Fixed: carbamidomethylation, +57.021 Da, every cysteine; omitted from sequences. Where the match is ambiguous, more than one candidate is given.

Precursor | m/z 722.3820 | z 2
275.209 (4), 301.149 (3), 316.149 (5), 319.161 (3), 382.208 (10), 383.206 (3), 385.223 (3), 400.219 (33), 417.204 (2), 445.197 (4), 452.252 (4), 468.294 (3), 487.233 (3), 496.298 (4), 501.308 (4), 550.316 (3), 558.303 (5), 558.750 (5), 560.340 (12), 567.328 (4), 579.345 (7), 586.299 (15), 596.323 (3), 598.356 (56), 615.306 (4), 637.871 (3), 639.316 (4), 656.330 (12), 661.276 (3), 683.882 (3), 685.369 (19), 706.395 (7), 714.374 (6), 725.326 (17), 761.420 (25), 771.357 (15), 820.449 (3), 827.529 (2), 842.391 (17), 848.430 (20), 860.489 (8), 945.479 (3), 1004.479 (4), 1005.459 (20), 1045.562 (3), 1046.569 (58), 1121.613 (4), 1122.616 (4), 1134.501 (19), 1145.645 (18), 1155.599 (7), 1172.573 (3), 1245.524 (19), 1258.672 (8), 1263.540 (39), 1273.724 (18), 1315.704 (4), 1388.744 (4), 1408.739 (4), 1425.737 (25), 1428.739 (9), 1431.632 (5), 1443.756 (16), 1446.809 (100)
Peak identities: 301.15 [y3-H2O]; 319.16 [y3]; 560.34 [y5]; 771.36 [b7]; 1121.61 [y10]; 1122.62 [y10+i]; 1258.67 [y11]; 1315.70 [y12]; 1443.76 [prec]
Top hit: QGHN(+0.98)SVFLIKGDK
Estimated confidence: very low

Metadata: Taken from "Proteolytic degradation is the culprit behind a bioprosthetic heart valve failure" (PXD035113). Sample organism: Homo sapiens. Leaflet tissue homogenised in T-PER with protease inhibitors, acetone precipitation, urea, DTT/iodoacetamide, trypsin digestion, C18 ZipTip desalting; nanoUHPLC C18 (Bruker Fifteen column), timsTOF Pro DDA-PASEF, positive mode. Peptides were produced with trypsin as the protease.